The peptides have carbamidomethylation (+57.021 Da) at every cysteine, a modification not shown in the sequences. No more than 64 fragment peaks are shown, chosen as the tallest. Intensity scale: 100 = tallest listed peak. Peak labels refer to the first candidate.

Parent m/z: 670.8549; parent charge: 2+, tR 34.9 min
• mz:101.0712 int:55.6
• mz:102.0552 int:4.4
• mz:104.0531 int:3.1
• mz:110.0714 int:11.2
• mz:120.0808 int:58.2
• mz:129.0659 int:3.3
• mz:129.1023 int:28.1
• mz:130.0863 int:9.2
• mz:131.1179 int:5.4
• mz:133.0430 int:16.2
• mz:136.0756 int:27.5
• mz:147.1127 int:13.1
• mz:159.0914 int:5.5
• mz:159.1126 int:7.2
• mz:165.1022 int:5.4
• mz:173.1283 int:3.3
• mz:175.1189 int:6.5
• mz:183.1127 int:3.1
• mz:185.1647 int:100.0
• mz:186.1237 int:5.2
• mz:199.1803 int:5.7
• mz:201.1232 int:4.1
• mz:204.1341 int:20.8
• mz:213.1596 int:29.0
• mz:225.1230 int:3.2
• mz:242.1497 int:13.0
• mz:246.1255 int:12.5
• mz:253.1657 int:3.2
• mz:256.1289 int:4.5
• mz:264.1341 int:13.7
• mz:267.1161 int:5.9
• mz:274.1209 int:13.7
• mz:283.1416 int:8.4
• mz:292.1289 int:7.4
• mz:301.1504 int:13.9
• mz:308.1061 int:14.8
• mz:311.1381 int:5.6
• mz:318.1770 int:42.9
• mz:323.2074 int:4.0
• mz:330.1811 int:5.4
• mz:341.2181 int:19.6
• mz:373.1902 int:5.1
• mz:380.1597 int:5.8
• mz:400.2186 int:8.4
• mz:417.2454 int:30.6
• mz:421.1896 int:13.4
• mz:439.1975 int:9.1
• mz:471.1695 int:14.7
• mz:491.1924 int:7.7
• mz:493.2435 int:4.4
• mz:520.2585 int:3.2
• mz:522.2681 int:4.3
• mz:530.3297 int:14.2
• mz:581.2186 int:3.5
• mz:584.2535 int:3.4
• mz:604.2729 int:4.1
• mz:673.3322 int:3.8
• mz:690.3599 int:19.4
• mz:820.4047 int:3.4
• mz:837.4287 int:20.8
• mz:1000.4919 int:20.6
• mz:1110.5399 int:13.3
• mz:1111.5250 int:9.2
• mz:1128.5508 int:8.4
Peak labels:
- y1 +K, 147.1127
- y2 +G, 204.1341
- y3 +N, 318.1770
- y4 +V, 417.2454
- y5 +I, 530.3297
- y6 +C, 690.3599
- y7 +F, 837.4287
- y8 +Y, 1000.4919
- y9 +Q, 1128.5508
- b2 +VI, 213.1596
- b3 +Q, 341.2181
- y1-18, 129.1023
- y1-17, 130.0863
- y2-18, 186.1237
- y3-17, 301.1504
- y4-17, 400.2186
- y6-17, 673.3322
- y7-17, 820.4047
- y9-17, 1111.5250
- b3-18, 323.2074
- a2, 185.1647
- internal IQ, 242.1497
- internal CI-28, 246.1255
- internal QY-28, 264.1341
- internal CI, 274.1209
- internal YF-28, 283.1416
- internal QY, 292.1289
- internal FC, 308.1061
- internal YF, 311.1381
- internal CIV, 373.1902
- internal FCI, 421.1896
- internal QYF, 439.1975
- internal YFC, 471.1695
- internal FCIV, 520.2585
- internal YFCI, 584.2535
- imm. Q, 101.0712
- imm. F, 120.0808
- imm. C(cam), 133.0430
- imm. Y, 136.0756
Peptide candidates:
1. VIQYFCIVNGK, probability 0.99
Mods: only the fixed ones
Chemical formula: C62H97N15O16S
Calculated monoisotopic mass: 1339.6958 Da
Error: -0.4 ppm
Intensity explained: 84%
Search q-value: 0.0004
Protein: Mediator of RNA polymerase II transcription subunit 6 (MED6, Q8IKE0)
Position in protein: 122-132
Taxon: Plasmodium falciparum

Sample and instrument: Species sampled: Plasmodium falciparum 3D7. Conditions of this sample: strain: 3D7; genotype: PfMed31 HA-tagged; treatment: bait: PfMed31-HA. Enzymatic digestion was performed using trypsin. The spectra were recorded on Q Exactive.